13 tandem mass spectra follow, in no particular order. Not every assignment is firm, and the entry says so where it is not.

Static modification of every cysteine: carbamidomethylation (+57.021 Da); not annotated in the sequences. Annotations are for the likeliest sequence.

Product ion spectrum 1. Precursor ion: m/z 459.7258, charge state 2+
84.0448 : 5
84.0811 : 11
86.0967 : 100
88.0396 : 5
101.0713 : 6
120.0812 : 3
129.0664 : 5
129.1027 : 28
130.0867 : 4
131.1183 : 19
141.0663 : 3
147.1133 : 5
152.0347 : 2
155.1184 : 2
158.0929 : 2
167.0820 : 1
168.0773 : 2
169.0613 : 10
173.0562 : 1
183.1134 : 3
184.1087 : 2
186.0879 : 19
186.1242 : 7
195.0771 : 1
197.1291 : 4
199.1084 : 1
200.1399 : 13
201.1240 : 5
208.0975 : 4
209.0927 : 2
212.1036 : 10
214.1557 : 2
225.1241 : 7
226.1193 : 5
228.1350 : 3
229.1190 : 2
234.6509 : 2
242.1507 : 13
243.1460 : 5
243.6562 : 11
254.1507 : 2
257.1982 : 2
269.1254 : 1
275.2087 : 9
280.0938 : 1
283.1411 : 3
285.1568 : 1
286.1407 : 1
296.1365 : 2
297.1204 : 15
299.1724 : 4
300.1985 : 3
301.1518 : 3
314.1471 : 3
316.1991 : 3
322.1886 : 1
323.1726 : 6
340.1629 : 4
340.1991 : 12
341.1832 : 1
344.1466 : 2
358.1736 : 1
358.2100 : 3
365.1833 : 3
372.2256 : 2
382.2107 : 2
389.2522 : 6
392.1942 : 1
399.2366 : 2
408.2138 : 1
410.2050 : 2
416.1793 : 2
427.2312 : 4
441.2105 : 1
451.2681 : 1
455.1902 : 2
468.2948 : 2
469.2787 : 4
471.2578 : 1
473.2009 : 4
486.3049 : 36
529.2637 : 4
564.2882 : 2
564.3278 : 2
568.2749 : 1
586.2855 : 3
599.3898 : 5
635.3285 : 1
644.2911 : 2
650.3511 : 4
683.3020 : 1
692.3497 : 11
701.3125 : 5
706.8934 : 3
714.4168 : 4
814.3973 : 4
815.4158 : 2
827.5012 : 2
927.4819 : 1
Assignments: -
Match: no reliable match

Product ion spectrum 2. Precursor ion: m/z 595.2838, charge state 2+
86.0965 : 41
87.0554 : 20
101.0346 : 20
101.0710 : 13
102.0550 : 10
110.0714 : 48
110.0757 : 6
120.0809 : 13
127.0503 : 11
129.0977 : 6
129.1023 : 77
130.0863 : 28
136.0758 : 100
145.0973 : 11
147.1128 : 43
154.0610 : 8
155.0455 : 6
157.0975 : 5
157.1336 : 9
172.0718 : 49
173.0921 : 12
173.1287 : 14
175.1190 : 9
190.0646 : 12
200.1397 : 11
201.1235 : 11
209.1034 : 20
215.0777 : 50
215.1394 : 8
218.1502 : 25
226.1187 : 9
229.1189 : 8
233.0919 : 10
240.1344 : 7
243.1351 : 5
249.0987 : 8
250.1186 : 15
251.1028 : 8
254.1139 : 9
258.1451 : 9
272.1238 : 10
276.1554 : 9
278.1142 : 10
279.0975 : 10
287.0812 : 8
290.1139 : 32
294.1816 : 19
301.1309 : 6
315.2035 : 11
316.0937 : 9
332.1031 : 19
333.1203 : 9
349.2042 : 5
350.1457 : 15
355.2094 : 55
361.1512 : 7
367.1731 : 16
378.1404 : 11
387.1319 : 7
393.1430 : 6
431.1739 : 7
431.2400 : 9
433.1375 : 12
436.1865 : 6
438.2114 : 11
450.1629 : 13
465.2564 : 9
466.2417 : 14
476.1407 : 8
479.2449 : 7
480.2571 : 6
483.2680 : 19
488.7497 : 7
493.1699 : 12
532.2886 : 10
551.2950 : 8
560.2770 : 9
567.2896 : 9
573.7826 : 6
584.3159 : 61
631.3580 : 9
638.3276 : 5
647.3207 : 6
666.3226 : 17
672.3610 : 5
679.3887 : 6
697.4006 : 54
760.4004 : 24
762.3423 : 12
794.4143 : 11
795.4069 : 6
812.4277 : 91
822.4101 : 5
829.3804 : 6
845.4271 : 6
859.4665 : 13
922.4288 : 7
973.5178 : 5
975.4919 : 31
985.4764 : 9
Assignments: 147.1128 -> y1 | 218.1502 -> y2 | 355.2094 -> y3 | 483.2680 -> y4 | 584.3159 -> y5 | 697.4006 -> y6 | 349.2042 -> y6^2 | 812.4277 -> y7 | 975.4919 -> y8 | 129.1023 -> y1-H2O | 130.0863 -> y1-NH3 | 200.1397 -> y2-H2O | 201.1235 -> y2-NH3 | 465.2564 -> y4-H2O | 466.2417 -> y4-NH3 | 567.2896 -> y5-NH3 | 679.3887 -> y6-H2O | 794.4143 -> y7-H2O | 795.4069 -> y7-NH3 | 479.2449 -> y8-H2O^2 | 209.1034 -> internal HA | 215.1394 -> internal LT | 229.1189 -> internal DL | 251.1028 -> internal N[+0.9840]Y-CO | 279.0975 -> internal N[+0.9840]Y | 367.1731 -> internal TQH | 438.2114 -> internal TQHA | 480.2571 -> internal LTQH | 86.0965 -> immonium L/I | 101.0710 -> immonium Q | 110.0714 -> immonium H | 136.0758 -> immonium Y
Match: [+42.0106]-GN[+0.9840]YDLTQHAK
P(correct): 70%
Next best: [+42.0106]-GNYDLTQHAK at M+1 20%

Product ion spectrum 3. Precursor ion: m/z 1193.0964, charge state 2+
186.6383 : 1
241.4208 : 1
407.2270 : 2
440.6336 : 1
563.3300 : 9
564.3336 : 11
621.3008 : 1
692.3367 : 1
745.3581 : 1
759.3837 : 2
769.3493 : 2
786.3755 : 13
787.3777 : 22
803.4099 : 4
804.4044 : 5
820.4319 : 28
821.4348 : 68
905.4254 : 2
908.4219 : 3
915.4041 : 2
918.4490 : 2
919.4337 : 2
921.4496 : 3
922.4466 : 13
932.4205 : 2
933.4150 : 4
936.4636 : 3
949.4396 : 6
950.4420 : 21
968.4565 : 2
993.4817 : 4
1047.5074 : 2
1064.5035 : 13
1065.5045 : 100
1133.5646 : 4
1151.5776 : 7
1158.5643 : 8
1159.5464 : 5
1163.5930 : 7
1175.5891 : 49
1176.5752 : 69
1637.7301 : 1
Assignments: -
Match: unassigned

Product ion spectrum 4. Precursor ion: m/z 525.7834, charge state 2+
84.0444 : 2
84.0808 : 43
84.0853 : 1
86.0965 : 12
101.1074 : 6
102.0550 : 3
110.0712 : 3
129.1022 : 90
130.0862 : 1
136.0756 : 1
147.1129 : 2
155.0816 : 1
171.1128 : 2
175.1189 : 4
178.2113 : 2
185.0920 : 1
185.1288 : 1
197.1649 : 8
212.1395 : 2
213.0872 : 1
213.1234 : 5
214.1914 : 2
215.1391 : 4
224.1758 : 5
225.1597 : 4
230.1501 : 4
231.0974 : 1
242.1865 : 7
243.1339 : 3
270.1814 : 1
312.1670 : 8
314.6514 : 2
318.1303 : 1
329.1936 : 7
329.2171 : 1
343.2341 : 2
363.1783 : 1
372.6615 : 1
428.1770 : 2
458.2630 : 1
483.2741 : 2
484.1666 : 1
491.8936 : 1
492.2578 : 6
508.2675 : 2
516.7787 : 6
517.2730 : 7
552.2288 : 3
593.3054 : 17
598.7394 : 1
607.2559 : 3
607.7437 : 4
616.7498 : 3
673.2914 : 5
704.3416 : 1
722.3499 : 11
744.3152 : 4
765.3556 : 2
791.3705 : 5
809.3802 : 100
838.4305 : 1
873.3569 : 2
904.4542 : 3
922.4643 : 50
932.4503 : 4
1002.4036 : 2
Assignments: -
Match: unassigned

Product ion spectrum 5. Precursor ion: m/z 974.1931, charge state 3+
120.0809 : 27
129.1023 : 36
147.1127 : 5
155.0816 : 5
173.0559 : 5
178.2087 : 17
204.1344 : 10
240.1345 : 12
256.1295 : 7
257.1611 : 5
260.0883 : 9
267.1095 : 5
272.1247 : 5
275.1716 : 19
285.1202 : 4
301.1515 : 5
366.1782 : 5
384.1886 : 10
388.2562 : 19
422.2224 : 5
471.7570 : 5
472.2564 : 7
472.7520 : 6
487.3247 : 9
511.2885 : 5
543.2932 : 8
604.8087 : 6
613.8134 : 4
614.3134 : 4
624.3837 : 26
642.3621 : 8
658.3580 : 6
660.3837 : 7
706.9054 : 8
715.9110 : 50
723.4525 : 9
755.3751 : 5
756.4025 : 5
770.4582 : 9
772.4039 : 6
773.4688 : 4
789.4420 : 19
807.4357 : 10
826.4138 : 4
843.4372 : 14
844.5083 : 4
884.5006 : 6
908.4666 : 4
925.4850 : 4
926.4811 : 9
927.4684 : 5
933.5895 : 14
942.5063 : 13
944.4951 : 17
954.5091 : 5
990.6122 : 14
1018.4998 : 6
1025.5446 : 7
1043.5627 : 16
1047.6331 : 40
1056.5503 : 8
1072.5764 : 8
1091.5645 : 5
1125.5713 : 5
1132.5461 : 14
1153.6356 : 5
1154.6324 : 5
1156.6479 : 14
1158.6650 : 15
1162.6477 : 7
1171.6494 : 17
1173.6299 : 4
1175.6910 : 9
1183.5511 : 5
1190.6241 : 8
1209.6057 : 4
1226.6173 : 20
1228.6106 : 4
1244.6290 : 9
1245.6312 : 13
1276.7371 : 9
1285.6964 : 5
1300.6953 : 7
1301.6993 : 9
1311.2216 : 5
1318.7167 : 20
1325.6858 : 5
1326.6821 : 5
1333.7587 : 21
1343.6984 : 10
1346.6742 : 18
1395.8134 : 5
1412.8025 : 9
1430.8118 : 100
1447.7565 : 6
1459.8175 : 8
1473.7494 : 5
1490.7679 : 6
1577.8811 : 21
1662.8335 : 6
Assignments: 147.1127 -> y1 | 204.1344 -> y2 | 275.1716 -> y3 | 388.2562 -> y4 | 487.3247 -> y5 | 624.3837 -> y6 | 723.4525 -> y7 | 933.5895 -> y9 | 990.6122 -> y10 | 1047.6331 -> y11 | 1175.6910 -> y12 | 1276.7371 -> y13 | 1333.7587 -> y14 | 1430.8118 -> y15 | 715.9110 -> y15^2 | 1577.8811 -> y16 | 789.4420 -> y16^2 | 1311.2216 -> y26^2 | 843.4372 -> b7 | 422.2224 -> b7^2 | 942.5063 -> b8 | 471.7570 -> b8^2 | 1056.5503 -> b9 | 1244.6290 -> b11 | 1343.6984 -> b12 | 1490.7679 -> b13 | 129.1023 -> y1-H2O | 257.1611 -> y3-H2O | 1158.6650 -> y12-NH3 | 1412.8025 -> y15-H2O | 706.9054 -> y15-H2O^2 | 1125.5713 -> b10-H2O | 1226.6173 -> b11-H2O | 613.8134 -> b11-H2O^2 | 1325.6858 -> b12-H2O | 155.0816 -> internal PG | 256.1295 -> internal PGT | 301.1515 -> internal VNS | 384.1886 -> internal PGTQ | 120.0809 -> immonium F | 614.3134 -> b11-H2O^2+i | 1245.6312 -> b11+i | 1326.6821 -> b12-H2O+i
Match: [+42.0106]-EKPLFN[+0.9840]AVNSTVFPGTQGGPLVHVIAGK
P(correct): 99%
Error: +2.7 ppm

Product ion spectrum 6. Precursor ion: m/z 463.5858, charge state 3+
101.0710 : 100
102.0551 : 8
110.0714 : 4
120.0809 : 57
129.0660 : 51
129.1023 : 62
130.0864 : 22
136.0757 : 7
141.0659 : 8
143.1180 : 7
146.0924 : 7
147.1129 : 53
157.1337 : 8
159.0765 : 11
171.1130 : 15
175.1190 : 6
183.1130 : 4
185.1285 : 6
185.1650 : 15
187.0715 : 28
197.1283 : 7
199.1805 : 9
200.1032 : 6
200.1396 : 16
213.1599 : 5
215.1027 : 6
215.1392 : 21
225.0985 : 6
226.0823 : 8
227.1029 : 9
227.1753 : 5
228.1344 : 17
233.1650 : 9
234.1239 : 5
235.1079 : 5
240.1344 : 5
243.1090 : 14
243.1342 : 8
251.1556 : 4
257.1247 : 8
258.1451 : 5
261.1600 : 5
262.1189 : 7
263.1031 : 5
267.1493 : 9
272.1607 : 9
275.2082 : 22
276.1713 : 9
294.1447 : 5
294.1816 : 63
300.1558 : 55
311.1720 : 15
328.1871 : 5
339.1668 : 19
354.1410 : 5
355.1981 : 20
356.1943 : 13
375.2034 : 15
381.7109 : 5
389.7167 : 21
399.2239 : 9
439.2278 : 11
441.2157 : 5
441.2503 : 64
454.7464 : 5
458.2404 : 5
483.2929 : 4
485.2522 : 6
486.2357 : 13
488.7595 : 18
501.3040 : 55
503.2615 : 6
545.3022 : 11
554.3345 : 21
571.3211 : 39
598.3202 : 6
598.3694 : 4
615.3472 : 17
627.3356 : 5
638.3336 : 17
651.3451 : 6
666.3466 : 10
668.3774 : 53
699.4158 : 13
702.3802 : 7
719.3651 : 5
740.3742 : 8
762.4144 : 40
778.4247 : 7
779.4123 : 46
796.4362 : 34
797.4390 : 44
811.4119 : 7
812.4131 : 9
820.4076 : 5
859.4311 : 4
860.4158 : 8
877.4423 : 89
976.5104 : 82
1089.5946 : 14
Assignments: -
Match: no confident match

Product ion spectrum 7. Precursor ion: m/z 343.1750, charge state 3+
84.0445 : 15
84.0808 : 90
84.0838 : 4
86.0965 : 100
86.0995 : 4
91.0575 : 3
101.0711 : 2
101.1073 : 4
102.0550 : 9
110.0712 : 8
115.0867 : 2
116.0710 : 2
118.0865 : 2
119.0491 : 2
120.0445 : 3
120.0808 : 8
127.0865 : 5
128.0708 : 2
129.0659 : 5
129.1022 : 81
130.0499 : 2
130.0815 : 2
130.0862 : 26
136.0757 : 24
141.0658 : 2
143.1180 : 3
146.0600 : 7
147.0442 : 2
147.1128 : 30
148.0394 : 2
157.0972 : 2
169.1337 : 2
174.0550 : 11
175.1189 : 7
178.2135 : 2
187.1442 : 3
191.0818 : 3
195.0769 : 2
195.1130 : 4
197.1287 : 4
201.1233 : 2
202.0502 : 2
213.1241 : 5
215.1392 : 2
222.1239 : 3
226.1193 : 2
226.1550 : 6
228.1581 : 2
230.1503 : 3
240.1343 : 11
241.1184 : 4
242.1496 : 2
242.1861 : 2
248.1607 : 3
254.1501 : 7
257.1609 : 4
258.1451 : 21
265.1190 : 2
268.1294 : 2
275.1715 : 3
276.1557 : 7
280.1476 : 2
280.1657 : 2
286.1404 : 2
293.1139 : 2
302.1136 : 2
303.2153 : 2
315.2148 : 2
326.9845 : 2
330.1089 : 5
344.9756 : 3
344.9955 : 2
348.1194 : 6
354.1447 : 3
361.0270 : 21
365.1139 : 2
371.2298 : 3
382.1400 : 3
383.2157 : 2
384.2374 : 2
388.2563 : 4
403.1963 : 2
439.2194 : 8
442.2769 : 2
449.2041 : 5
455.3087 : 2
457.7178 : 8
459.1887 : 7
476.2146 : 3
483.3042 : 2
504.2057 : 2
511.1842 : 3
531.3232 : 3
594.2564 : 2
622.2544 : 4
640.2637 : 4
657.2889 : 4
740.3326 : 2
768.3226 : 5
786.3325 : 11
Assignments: 147.1128 -> y1 | 248.1607 -> y2 | 657.2889 -> y5 | 786.3325 -> y6 | 242.1861 -> b2 | 371.2298 -> b3 | 129.1022 -> y1-H2O | 130.0862 -> y1-NH3 | 230.1503 -> y2-H2O | 116.0710 -> y2-NH3^2 | 640.2637 -> y5-NH3 | 768.3226 -> y6-H2O | 101.1073 -> a1 | 511.1842 -> internal T[+79.9663]N[+0.9840]LT | 84.0445 -> immonium E-H2O | 84.0808 -> immonium K-NH3 | 86.0965 -> immonium L/I | 102.0550 -> immonium E
Match: KIET[+79.9663]N[+0.9840]LTK
P(correct): 80%
Next best: KIETN[+0.9840]LT[+79.9663]K 15%

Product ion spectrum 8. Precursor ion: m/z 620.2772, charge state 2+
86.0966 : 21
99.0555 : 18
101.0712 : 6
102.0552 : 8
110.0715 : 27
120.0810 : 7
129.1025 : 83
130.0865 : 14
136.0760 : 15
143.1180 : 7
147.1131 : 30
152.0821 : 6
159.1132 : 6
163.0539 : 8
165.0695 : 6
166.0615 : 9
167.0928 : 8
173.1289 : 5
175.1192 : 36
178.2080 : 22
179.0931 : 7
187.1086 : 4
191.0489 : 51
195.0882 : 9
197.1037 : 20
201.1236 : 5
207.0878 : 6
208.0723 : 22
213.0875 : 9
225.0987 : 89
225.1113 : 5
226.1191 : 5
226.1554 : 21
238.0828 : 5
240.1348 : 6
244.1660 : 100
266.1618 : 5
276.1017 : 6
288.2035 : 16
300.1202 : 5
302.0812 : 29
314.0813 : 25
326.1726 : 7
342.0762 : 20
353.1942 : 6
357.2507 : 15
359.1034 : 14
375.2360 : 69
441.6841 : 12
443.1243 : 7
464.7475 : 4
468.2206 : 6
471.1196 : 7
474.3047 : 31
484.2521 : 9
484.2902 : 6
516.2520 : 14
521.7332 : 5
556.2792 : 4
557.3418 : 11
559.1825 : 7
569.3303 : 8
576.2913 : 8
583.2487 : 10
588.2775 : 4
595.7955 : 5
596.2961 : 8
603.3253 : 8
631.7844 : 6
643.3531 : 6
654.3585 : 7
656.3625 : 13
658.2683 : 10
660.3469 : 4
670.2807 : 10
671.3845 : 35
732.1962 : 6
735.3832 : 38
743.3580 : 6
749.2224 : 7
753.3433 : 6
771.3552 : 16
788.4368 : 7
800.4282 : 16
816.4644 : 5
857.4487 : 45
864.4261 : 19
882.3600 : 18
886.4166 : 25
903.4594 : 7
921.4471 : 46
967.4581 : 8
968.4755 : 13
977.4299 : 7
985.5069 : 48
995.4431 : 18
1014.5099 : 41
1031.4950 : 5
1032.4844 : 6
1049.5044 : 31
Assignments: 175.1192 -> y1 | 288.2035 -> y2 | 375.2360 -> y3 | 474.3047 -> y4 | 735.3832 -> y6 | 864.4261 -> y7 | 921.4471 -> y8 | 1049.5044 -> y9 | 557.3418 -> y5-CH4SO | 603.3253 -> y5-H2O | 671.3845 -> y6-CH4SO | 800.4282 -> y7-CH4SO | 857.4487 -> y8-CH4SO | 985.5069 -> y9-CH4SO | 1031.4950 -> y9-H2O | 1032.4844 -> y9-NH3 | 516.2520 -> y9-H2O^2 | 86.0966 -> immonium L/I | 101.0712 -> immonium Q | 102.0552 -> immonium E
Match: [+42.0106]-M[+15.9949]QGENM[+15.9949]VSIR at M+1
P(correct): 90%

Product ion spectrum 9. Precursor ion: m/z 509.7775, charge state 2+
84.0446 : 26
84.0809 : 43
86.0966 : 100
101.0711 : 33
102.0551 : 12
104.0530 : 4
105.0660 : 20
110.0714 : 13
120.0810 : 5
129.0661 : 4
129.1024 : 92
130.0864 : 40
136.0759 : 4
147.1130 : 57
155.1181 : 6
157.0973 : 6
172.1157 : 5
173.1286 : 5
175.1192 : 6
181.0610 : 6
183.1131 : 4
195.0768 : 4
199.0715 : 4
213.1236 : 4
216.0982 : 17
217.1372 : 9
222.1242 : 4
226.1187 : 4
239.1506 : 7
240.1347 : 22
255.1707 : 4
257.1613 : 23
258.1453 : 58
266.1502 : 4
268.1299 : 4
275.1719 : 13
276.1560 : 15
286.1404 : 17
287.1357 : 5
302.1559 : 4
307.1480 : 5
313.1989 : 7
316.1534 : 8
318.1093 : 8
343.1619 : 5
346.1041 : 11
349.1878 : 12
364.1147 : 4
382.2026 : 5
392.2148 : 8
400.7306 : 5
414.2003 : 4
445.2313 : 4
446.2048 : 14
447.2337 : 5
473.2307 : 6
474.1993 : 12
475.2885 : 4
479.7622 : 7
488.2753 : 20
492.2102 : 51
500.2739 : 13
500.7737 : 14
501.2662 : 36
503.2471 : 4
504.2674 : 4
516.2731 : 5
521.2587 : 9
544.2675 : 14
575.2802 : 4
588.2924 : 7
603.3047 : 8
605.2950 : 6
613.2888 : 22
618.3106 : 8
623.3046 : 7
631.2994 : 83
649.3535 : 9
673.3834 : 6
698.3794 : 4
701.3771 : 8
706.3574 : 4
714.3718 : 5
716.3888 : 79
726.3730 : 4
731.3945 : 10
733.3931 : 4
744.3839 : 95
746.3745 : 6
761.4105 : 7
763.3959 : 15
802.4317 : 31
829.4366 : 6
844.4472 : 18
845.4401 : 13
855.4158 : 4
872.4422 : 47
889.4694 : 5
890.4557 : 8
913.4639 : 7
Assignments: 147.1130 -> y1 | 276.1560 -> y2 | 761.4105 -> y6 | 890.4557 -> y7 | 258.1453 -> b2 | 501.2662 -> b4 | 872.4422 -> b7 | 129.1024 -> y1-H2O | 130.0864 -> y1-NH3 | 500.2739 -> y4-H2O | 744.3839 -> y6-NH3 | 240.1347 -> b2-H2O | 613.2888 -> b5-NH3 | 307.1480 -> b5-NH3^2 | 726.3730 -> b6-NH3 | 855.4158 -> b7-NH3 | 844.4472 -> a7 | 500.7737 -> p-H2O^2 | 84.0446 -> immonium E-H2O | 84.0809 -> immonium K-NH3 | 86.0966 -> immonium L/I | 102.0551 -> immonium E | 845.4401 -> a7+i
Match: KEN[+0.9840]KEIEK
P(correct): 98%
Error: +6.1 ppm

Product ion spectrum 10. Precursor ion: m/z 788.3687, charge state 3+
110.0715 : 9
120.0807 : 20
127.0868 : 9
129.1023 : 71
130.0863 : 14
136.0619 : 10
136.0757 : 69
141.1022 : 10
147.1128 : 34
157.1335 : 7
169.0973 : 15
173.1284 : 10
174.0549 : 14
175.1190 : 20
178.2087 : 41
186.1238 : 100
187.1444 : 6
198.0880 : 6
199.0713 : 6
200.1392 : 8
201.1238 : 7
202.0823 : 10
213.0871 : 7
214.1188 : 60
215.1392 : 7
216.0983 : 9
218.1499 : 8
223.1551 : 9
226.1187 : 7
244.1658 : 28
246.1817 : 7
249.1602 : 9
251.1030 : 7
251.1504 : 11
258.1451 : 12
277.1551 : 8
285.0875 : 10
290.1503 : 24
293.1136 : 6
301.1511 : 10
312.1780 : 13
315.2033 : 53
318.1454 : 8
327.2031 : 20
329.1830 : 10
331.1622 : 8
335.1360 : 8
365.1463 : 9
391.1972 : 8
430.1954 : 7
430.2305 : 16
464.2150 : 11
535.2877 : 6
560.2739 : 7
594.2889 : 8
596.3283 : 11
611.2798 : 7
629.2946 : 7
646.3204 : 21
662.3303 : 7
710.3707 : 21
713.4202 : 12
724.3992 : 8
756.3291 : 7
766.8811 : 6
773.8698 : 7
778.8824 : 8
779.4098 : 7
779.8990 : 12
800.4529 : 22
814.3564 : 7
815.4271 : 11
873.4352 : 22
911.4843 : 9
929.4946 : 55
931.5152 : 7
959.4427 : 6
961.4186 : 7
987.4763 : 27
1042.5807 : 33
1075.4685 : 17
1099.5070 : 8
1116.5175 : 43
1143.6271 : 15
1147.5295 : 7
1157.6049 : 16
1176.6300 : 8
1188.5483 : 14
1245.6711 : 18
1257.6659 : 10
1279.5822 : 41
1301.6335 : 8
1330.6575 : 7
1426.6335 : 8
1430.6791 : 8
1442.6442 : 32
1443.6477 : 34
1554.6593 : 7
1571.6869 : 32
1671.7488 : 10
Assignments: -
Match: unknown

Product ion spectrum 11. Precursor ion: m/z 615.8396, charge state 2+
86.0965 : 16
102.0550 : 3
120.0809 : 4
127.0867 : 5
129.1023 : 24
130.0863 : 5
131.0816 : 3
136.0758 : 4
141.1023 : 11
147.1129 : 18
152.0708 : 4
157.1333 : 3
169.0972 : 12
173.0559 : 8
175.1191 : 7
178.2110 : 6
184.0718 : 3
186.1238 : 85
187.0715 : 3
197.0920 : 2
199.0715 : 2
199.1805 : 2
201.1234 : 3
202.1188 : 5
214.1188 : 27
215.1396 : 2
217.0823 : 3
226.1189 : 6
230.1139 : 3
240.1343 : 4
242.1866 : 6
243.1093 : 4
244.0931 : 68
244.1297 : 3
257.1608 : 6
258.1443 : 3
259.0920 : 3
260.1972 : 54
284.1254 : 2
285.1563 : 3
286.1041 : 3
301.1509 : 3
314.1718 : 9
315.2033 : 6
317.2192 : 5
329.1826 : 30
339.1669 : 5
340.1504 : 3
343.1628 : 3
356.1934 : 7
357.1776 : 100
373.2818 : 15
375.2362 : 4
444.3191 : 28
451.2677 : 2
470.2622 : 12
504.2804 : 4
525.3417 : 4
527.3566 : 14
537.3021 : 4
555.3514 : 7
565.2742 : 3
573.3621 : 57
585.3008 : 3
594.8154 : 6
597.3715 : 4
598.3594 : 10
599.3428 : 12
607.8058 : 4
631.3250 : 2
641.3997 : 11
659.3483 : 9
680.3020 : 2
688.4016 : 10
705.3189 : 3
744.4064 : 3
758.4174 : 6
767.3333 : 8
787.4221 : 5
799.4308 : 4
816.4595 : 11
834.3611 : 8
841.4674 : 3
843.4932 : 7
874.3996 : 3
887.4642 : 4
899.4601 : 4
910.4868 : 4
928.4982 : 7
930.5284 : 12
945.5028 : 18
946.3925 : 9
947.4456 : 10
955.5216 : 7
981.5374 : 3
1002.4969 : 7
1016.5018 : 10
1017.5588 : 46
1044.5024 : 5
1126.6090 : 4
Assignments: 147.1129 -> y1 | 260.1972 -> y2 | 373.2818 -> y3 | 930.5284 -> y9 | 1017.5588 -> y10 | 470.2622 -> b5 | 129.1023 -> y1-H2O | 130.0863 -> y1-NH3 | 242.1866 -> y2-H2O | 598.3594 -> y5-H2O | 599.3428 -> y5-NH3 | 86.0965 -> immonium L/I
Match: [+42.0106]-AVSAVSGDQILK at M+1
P(correct): 99%

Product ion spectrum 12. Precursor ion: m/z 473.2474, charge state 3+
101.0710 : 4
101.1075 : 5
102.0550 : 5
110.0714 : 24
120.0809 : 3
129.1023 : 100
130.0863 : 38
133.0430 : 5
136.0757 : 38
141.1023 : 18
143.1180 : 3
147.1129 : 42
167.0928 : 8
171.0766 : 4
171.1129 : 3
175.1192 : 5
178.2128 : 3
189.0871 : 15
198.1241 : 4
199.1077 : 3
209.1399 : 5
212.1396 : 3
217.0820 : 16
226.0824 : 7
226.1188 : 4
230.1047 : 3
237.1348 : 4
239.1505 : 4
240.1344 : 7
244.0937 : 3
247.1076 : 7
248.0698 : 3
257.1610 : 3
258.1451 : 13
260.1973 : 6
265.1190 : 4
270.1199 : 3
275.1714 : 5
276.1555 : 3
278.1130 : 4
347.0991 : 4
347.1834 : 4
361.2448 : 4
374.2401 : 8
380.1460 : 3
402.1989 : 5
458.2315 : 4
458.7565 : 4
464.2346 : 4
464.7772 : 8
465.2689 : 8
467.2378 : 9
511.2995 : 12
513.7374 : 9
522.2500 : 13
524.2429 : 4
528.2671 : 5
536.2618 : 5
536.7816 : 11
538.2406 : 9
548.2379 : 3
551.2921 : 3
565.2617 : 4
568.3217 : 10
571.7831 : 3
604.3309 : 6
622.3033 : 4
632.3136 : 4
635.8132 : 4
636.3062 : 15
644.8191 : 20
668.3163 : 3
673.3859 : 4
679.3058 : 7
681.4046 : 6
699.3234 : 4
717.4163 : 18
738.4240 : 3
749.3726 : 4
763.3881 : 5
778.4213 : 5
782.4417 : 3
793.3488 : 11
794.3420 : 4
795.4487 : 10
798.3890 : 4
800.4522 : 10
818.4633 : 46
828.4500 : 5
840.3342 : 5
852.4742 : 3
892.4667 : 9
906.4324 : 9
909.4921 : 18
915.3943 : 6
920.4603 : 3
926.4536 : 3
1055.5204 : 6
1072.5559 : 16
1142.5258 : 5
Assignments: -
Match: no reliable match

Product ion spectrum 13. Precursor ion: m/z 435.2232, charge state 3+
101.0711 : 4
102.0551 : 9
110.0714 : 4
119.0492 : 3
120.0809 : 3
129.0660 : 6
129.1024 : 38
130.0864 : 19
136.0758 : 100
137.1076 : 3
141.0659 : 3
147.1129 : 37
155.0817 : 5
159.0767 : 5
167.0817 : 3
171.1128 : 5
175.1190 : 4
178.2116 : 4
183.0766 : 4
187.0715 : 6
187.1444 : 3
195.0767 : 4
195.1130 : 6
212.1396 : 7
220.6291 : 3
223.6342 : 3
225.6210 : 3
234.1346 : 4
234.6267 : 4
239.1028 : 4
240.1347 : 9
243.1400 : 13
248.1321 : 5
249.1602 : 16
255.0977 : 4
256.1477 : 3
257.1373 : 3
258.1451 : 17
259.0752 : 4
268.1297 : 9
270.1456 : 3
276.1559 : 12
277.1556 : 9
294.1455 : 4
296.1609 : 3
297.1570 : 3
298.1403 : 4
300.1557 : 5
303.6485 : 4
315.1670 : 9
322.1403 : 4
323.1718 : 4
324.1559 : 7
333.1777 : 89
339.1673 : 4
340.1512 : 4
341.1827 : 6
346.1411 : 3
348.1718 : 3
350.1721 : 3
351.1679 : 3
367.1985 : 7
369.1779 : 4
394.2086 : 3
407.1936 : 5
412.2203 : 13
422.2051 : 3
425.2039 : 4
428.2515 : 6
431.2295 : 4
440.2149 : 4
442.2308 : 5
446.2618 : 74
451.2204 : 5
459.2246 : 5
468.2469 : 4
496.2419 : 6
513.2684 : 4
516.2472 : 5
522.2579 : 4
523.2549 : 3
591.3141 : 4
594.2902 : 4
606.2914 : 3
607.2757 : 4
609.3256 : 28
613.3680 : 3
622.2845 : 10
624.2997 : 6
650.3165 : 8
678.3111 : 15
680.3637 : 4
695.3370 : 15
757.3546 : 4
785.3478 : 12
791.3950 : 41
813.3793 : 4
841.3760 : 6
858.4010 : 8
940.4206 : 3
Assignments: -
Match: none found

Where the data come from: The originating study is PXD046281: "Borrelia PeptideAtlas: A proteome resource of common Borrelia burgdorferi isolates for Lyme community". This one is from Borreliella burgdorferi. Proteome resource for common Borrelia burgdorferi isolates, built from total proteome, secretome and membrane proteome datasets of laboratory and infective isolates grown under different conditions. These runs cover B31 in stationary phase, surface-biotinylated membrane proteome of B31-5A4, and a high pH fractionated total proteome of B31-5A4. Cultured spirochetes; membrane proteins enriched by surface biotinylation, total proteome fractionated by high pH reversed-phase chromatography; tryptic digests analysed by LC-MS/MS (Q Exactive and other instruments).